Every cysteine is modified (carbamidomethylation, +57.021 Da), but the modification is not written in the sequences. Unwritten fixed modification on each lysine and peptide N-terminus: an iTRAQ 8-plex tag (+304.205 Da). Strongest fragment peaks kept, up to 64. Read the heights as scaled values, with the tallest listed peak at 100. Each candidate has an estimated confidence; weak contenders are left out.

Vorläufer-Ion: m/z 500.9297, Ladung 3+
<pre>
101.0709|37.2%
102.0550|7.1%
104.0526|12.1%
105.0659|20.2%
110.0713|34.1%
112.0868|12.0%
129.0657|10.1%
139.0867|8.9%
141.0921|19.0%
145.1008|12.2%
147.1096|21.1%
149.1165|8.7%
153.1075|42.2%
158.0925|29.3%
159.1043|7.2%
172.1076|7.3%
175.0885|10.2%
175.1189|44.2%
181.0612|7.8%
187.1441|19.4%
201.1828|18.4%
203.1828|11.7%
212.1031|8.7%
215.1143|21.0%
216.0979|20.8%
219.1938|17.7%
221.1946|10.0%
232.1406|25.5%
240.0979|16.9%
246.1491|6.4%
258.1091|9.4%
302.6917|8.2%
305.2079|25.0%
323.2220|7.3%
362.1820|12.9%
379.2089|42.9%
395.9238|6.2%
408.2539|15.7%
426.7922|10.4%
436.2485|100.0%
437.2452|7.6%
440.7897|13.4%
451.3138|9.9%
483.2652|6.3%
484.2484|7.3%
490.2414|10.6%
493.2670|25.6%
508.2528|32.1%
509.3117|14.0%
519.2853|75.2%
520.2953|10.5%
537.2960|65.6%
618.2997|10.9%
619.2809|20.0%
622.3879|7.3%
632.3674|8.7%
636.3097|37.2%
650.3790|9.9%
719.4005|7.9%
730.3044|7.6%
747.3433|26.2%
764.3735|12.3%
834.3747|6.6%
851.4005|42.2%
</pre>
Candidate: MTISQQEFGR 99%
Mods: only the fixed ones | Elemental formula: C57[13C]7H105N18[15N]O20S | Calculated monoisotopic mass: 1499.7709 Da | Precursor mass error: -2.4 ppm | Matched intensity: 64% | Residues whose order the peaks leave open: none
Assignments: 175.12 -> y1, 232.14 -> y2, 379.21 -> y3, 508.25 -> y4, 636.31 -> y5, 764.37 -> y6, 851.40 -> y7, 436.25 -> b1, 537.30 -> b2, 650.38 -> b3, 158.09 -> y1-NH3, 215.11 -> y2-NH3, 362.18 -> y3-NH3, 490.24 -> y4-H2O, 618.30 -> y5-H2O, 619.28 -> y5-NH3, 747.34 -> y6-NH3, 834.37 -> y7-NH3, 519.29 -> b2-H2O, 632.37 -> b3-H2O, 719.40 -> b4-H2O, 408.25 -> a1, 509.31 -> a2, 622.39 -> a3, 216.10 -> internal SQ, 240.10 -> internal QE-H2O, 258.11 -> internal QE, 101.07 -> imm(Q), 102.06 -> imm(E), 104.05 -> imm(M), 112.09 -> imm(R-NH3)

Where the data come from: Taxonomy: Capra hircus. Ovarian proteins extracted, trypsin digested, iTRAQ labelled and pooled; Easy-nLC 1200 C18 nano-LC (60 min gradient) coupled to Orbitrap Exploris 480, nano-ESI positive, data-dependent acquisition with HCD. Conditions of this sample: strain: Anhui white goat; material: ovary; itraq mix: prepubertal and pubertal ovaries. Protein cleavage by trypsin.